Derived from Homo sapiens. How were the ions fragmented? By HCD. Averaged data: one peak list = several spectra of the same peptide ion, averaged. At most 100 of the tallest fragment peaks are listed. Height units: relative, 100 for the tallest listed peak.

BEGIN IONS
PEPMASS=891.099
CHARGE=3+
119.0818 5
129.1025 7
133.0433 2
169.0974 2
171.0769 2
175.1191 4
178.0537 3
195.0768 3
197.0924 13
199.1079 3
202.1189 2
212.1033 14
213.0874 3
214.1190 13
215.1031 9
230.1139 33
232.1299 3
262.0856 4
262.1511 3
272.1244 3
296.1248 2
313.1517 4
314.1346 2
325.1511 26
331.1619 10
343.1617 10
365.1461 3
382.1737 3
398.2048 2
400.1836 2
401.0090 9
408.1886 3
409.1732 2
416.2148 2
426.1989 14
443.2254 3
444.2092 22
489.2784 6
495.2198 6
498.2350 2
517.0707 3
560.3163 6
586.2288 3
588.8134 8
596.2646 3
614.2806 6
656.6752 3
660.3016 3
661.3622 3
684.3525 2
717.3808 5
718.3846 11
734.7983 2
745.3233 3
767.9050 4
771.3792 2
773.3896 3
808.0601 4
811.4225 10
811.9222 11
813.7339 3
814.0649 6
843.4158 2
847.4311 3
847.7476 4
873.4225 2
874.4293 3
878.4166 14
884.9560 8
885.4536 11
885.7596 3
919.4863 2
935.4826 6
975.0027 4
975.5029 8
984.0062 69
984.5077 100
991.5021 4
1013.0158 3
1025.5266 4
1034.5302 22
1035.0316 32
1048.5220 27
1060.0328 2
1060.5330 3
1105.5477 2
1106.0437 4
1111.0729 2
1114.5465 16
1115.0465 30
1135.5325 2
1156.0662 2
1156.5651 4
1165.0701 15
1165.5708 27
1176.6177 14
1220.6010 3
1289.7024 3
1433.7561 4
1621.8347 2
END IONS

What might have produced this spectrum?
  [Acetyl]-ATQTC[Carbamidomethyl]TPTFSTGSIKGLC[Carbamidomethyl]GTAGGISR (prob. 99%)

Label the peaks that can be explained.
m/z 133.04: immonium C(cam)
m/z 175.12: y1
m/z 197.09: b2-18
m/z 199.11: internal TP
m/z 202.12: internal TQ-28
m/z 212.10: internal TQ-18
m/z 215.10: b2
m/z 230.11: internal TQ
m/z 262.09: internal TC[Carbamidomethyl]
m/z 262.15: y2
m/z 313.15: internal TQT-18
m/z 325.15: b3-18
m/z 331.16: internal TQT
m/z 343.16: b3
m/z 416.21: a4
m/z 426.20: b4-18
m/z 444.21: b4
m/z 489.28: y5
m/z 560.32: y6
m/z 586.23: b5-18
m/z 588.81: y12^2+
m/z 661.36: y7
m/z 717.38: y15^2+
m/z 718.38: y8
m/z 767.91: y16^2+
m/z 811.42: y17^2+
m/z 811.92: y17^2+ M+1
m/z 878.42: y9
m/z 884.96: y18^2+
m/z 885.45: y18^2+ M+1
m/z 935.48: y19^2+
m/z 975.00: y20-18^2+
m/z 975.50: y20-18^2+ M+1
m/z 984.01: y20^2+
m/z 984.51: y20^2+ M+1
m/z 991.50: y10
m/z 1025.53: y21-18^2+
m/z 1034.53: y21^2+
m/z 1035.03: y21^2+ M+1
m/z 1048.52: y11
m/z 1105.55: y22-18^2+
m/z 1106.04: y22-18^2+ M+1
m/z 1114.55: y22^2+
m/z 1115.05: y22^2+ M+1
m/z 1156.07: y23-18^2+
m/z 1156.57: y23-17^2+
m/z 1165.07: y23^2+
m/z 1165.57: y23^2+ M+1
m/z 1176.62: y12
m/z 1289.70: y13
m/z 1433.76: y15
m/z 1621.83: y17

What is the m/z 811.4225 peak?
Peak m/z 811.4225 -> y17^2+: the last 17 residues (STGSIKGLCGTAGGISR), charge 2+.